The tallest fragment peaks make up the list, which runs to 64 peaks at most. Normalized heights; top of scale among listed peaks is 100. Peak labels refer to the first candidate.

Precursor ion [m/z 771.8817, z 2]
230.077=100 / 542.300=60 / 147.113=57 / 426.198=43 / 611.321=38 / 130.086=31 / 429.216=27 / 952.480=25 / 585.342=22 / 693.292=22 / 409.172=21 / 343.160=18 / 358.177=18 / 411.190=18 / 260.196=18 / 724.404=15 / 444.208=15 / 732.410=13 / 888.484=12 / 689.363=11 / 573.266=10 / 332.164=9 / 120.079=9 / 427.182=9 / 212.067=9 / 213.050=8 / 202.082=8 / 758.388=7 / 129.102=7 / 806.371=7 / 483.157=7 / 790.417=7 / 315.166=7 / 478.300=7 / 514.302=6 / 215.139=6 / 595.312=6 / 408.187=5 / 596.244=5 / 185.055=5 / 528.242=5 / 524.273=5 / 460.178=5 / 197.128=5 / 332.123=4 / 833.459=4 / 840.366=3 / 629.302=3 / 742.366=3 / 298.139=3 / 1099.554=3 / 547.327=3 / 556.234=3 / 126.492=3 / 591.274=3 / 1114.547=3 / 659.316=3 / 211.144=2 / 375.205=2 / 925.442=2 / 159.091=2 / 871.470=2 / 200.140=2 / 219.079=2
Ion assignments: 147.113 = y_1; 260.196 = y_2; 411.190 = y_3; 524.273 = y_4; 595.312 = y_5; 952.480 = y_8; 1099.554 = y_9; 230.077 = b_2; 343.160 = b_3; 444.208 = b_4; 591.274 = b_5; 129.102 = y_1-H2O; 130.086 = y_1-NH3; 888.484 = y_8-CH4SO; 212.067 = b_2-H2O; 213.050 = b_2-NH3; 426.198 = b_4-H2O; 427.182 = b_4-NH3; 573.266 = b_5-H2O; 202.082 = a_2; 315.166 = a_3; 197.128 = internal IT-H2O; 211.144 = internal PI; 215.139 = internal IT; 219.079 = internal M[+15.9949]A; 332.164 = internal IM[+15.9949]A; 358.177 = internal PIM[+15.9949]; 429.216 = internal PIM[+15.9949]A; 483.157 = internal M[+15.9949]ALC[+47.9847]; 542.300 = internal PIM[+15.9949]AL; 693.292 = internal PIM[+15.9949]ALC[+47.9847]; 120.079 = imm. F
Candidate: DNITFPIM[+15.9949]ALC[+47.9847]IK (90%)
PTMs: oxidation on M8 and trioxidation on C11
Molecular formula: C67H111N15O22S2
Theoretical neutral mass: 1541.7470 Da
Precursor error: +1.2 ppm
Explained intensity: 72%
Protein match: L-arabinitol 4-dehydrogenase (SMACR_01577, A0A8S9A1I1)
Protein positions: 280-292
Protein's organism: Sordaria macrospora

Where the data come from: Organism of origin: Sordaria macrospora. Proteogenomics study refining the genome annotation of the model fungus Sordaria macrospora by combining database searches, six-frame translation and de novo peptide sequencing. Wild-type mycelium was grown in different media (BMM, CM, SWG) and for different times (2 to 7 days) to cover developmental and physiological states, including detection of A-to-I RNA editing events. Sample conditions: strain: R19027 (wild type); genotype: wild type; genome: PRJNA391581; material: mycelium; time: 7 days; medium: BMM liquid medium; method: trypsin digestion, pH 8. Digestion: trypsin.